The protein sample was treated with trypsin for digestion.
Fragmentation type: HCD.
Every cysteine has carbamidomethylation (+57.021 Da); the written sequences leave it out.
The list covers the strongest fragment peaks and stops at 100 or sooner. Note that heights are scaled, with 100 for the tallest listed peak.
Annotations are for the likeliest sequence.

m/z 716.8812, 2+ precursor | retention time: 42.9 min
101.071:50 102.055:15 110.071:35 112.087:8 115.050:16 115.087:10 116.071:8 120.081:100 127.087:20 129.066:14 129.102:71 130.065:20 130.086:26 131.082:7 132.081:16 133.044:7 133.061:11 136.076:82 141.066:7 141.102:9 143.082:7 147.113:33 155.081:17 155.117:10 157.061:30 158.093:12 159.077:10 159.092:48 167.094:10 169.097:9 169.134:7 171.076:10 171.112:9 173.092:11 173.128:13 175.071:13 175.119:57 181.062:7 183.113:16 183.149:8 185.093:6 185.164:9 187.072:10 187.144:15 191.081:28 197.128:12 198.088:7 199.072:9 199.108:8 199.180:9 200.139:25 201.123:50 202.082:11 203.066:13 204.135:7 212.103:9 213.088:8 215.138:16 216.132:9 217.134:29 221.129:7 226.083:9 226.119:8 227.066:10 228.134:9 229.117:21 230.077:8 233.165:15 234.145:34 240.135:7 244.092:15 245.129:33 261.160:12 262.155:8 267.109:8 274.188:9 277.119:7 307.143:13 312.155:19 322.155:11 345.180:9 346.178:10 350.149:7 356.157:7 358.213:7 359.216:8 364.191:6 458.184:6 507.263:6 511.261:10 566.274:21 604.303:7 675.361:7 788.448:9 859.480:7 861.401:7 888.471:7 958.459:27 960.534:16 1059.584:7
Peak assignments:
ion	m/z
y1 +R	175.12
y5	675.36
y6 +I	788.45
y7 +A	859.48
y8 +T	960.53
b2 +GG	115.05
b3 +S	202.08
y1-NH3	158.09
b5-H2O	356.16
R-NH3 immonium	112.09
C(cam) immonium	133.04
Candidate sequences: {"GGSTAVTAILINCR": "90%"}
PTMs: only the fixed ones
Molecular formula: C59H105N19O20S
Theoretical neutral mass: 1431.7504 Da
Error: -1.8 ppm
Explained intensity: 10%
Backbone bonds with an ion: 7 of 13